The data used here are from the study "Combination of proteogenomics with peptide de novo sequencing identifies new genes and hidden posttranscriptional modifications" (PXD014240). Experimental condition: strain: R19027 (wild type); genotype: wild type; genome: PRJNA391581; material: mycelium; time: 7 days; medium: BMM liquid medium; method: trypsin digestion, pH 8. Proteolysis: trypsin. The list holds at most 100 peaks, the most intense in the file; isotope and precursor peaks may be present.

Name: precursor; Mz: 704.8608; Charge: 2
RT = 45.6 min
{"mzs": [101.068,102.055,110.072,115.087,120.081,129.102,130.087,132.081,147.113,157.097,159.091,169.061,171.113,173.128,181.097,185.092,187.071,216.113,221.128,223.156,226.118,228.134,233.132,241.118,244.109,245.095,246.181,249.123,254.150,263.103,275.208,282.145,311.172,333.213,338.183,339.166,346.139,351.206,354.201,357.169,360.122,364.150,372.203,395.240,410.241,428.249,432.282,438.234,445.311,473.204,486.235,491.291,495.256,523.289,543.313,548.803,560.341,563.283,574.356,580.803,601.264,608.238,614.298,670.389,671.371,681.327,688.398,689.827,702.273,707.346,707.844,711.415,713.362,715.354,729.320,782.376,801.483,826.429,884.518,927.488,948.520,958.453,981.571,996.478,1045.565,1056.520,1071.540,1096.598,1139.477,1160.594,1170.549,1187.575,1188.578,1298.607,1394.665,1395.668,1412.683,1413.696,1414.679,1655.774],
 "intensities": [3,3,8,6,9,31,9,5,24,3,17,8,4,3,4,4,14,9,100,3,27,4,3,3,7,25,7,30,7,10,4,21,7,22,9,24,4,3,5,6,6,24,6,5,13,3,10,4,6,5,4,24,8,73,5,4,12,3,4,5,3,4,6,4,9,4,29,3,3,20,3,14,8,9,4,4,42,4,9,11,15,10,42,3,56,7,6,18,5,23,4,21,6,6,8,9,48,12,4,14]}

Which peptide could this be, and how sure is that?
TFDPM(+15.99)IQQVSVK
Confidence in the match: 99%
Alternative assignments: none found

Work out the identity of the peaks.
mz,ion
147.113,y1
246.181,y2
333.213,y3
432.282,y4
560.341,y5
688.398,y6
801.483,y7
948.520,y8
1045.565,y9
523.289,y9(2+)
1160.594,y10
580.803,y10(2+)
249.123,b2
364.150,b3
608.238,b5
129.102,y1-H2O
130.087,y1-NH3
543.313,y5-NH3
670.389,y6-H2O
671.371,y6-NH3
884.518,y8-CH4SO
981.571,y9-CH4SO
491.291,y9-CH4SO(2+)
1096.598,y10-CH4SO
548.803,y10-CH4SO(2+)
346.139,b3-H2O
221.128,a2
228.134,int(QV)
245.095,int(PM(+15.99))
263.103,int(FD)
360.122,int(DPM(+15.99))
473.204,int(DPM(+15.99)I)
486.235,int(PM(+15.99)IQ)
614.298,int(PM(+15.99)IQQ)
713.362,int(PM(+15.99)IQQV)
120.081,immonium F
Further peaks fit a co-eluting peptide: EGLGVGWPQMETDHEGLKK (3+, m/z 704.35): b2 187.071, y2 275.208, y4 445.311, y5 574.356, y6 711.415, y8 927.488, y10 1187.575, y12 1412.683, y14 1655.774